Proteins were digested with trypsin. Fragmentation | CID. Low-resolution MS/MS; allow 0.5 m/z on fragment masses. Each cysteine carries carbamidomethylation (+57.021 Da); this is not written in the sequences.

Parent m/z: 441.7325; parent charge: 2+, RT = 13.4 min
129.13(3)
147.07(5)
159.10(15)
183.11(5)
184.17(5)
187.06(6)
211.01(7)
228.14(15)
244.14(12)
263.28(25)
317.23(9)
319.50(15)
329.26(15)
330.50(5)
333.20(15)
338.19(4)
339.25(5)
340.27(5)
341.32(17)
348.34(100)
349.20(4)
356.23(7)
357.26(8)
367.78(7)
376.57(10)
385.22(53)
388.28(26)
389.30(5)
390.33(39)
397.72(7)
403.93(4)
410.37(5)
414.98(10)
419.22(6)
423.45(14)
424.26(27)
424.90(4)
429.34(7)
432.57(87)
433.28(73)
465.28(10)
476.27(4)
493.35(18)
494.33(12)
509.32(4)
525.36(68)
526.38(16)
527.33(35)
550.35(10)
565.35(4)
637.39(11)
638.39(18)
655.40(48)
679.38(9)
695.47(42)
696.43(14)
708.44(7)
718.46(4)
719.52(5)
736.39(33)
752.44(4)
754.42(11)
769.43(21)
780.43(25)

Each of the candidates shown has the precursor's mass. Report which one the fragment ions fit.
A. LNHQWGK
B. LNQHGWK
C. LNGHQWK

B, namely LNQHGWK. Matching b and y ions: 10 for A, 12 for B and 8 for C.

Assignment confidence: confident, 99%
Peak identities:
147.07 y1
333.20 y2
390.33 y3
527.33 y4
655.40 y5
769.43 y6
385.22 y6++
228.14 b2
356.23 b3
493.35 b4
550.35 b5
736.39 b6
129.13 y1-H2O
509.32 y4-H2O
637.39 y5-H2O
638.39 y5-NH3
752.44 y6-NH3
338.19 b3-H2O
339.25 b3-NH3
476.27 b4-NH3
718.46 b6-H2O
465.28 a4
708.44 a6
432.57 precursor-H2O++
159.10 W immonium